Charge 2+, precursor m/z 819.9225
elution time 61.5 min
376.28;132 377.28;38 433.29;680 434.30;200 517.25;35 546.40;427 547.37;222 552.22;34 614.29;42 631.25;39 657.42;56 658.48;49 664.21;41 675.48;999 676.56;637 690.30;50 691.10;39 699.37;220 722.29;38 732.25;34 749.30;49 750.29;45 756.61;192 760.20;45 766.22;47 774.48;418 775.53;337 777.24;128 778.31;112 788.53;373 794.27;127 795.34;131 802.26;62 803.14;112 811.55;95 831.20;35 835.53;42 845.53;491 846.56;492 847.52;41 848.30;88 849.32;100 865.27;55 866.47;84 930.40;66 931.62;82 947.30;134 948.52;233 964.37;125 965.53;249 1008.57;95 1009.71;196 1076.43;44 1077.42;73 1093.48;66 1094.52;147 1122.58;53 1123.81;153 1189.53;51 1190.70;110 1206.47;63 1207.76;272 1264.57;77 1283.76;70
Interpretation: LENC[Carbamidomethyl]NYAVELGK[TMT6plex] (confidence 0.90); alternatively IENC[Carbamidomethyl]NYAVELGK[TMT6plex] (confidence 0.10)
Chemical formula: C68[13C]4H116N17[15N]O23S
Calculated mass: 1637.8286 Da
Error: +1.1 ppm
Intensity explained: 46%
Backbone bonds with an ion: 8 of 11
Neutral mass: 1637.830 Da
Interpreted peaks under the best match:
ion	m/z
y1	376.28
y1 isotope	377.28
y2	433.29
y2 isotope	434.30
b4	517.25
y3	546.40
b5-NH3	614.29
b5	631.25
y4-H2O	657.42
y4	675.48
y5	774.48
b6-NH3	777.24
b6	794.27
y6	845.53
b7-NH3	848.30
b7	865.27
b8-NH3	947.30
b8	964.37
y7	1008.57
b9-NH3	1076.43
b9	1093.48
y8	1122.58
b10-NH3	1189.53
b10	1206.47
y9-H2O	1264.57

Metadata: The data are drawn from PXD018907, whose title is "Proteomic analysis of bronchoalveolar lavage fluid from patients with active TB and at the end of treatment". The sample was sourced from Homo sapiens. Digestion protease: trypsin. Instrument: Orbitrap Fusion Lumos, CID. Low-resolution MS/MS; allow 0.5 m/z on fragment masses.